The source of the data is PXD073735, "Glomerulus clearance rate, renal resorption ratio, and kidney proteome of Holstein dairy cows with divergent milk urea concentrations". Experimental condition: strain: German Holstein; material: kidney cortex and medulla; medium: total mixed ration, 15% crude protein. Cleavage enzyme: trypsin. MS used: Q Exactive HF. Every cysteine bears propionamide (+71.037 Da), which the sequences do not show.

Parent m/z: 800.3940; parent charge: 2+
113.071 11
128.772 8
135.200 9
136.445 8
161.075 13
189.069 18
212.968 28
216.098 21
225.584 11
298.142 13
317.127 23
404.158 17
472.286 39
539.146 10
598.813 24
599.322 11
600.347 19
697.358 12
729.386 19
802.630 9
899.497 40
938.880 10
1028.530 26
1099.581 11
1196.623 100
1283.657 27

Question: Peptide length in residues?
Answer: The peptide is 15 residues long.

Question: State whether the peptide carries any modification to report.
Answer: Modifications to report: none.

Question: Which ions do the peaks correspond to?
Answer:
472.29  y4
600.35  y5 +Q
729.39  y6 +E
899.50  y8 +VA
1028.53  y9 +E
1099.58  y10 +A
1196.62  y11 +P
598.81  y11++
1283.66  y12 +S
189.07  b2 +GM
317.13  b3 +Q
404.16  b4 +S
697.36  y13-H2O++
161.08  a2
216.10  int. QS
298.14  int. PAE

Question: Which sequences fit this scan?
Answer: GMQSPAEVAEQPTVR, high

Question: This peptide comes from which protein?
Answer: Epiplakin 1 (EPPK1, A0A3Q1LMV9), residues 1224 to 1238.

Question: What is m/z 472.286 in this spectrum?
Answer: Ion: y4. m/z: 472.286. Corresponds to the last 4 residues (PTVR), charge 1+.